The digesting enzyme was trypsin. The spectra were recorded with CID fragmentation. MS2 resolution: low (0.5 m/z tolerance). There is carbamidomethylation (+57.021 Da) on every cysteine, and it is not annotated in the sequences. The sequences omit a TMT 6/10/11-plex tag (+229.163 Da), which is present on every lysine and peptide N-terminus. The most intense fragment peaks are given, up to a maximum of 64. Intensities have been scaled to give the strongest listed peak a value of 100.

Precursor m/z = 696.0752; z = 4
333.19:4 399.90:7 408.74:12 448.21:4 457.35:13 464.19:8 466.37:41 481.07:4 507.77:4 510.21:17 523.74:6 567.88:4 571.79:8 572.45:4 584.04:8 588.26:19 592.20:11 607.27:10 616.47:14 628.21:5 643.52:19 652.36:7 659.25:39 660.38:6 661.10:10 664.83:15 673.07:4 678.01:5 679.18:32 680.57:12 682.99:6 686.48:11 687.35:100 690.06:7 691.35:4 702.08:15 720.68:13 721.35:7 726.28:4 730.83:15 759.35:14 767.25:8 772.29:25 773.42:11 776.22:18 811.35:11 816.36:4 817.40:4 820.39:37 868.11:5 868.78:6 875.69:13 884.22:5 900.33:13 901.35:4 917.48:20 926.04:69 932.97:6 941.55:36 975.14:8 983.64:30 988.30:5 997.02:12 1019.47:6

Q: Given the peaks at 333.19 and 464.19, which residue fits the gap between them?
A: The separation is 131.00, consistent with methionine (M) at residue mass 131.04.

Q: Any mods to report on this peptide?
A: Nope.

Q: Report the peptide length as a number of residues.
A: 22 amino acid residues.

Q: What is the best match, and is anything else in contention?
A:
1. QTEALQNQAQHQEDDHSQMGTR 99%

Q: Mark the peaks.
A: 333.19 (y_3); 464.19 (y_4); 592.20 (y_5); 679.18 (y_6); 816.36 (y_7); 408.74 (y_7++); 466.37 (y_8++); 652.36 (y_11++); 720.68 (y_12++); 820.39 (y_14++); 884.22 (y_15++); 941.55 (y_16++); 659.25 (b_4); 772.29 (b_5); 900.33 (b_6); 926.04 (b_14++); 983.64 (b_15++); 661.10 (y_6-H2O); 588.26 (b_3 or y_10++); 730.83 (b_11-H2O++ or b_17+++); 660.38 (b_4 13C); 773.42 (b_5 13C); 901.35 (b_6 13C)